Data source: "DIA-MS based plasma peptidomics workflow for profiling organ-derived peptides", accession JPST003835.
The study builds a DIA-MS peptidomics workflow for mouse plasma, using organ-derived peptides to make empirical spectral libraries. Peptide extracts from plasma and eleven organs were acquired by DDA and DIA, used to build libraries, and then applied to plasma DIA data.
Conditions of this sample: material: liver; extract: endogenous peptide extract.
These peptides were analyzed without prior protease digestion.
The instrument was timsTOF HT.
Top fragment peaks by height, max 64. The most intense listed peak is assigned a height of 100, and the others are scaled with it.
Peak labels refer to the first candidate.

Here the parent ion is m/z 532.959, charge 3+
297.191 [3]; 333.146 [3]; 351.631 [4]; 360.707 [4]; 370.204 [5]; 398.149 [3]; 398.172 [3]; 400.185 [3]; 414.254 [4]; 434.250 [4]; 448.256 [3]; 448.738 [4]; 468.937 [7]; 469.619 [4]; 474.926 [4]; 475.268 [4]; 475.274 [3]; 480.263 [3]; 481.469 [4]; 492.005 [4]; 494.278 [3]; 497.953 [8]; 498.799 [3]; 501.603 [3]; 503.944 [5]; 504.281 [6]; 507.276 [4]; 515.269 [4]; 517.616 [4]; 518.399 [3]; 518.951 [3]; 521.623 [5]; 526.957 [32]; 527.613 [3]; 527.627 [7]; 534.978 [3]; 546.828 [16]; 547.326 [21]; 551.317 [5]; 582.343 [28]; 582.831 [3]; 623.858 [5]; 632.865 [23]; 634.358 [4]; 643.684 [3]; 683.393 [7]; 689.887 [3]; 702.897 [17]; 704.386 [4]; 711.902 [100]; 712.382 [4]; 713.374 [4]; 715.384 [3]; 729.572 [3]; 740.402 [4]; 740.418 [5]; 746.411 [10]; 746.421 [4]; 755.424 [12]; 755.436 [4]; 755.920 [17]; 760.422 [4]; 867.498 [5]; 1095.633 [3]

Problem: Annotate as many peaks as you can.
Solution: 297.191 = int(APK), 333.146 = b4, 370.204 = y7++, 434.250 = y8++, 480.263 = b10++, 515.269 = b11-NH3++, 526.957 = p-H2O+++, 546.828 = y10++, 547.326 = y10++ isotope, 551.317 = y5, 582.343 = y11++, 623.858 = y12-H2O++, 632.865 = y12++, 683.393 = y13++, 702.897 = y14-H2O++, 711.902 = y14++, 746.411 = y15-H2O++, 755.424 = y15++, 755.920 = y15++ isotope, 867.498 = y8

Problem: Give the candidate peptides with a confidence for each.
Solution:
1. SSGTTAPKKTSFGSLK, probability 0.99

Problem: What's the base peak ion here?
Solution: The ion observed at m/z 711.902 is y14++. It represents the last 14 residues (GTTAPKKTSFGSLK), charge 2+.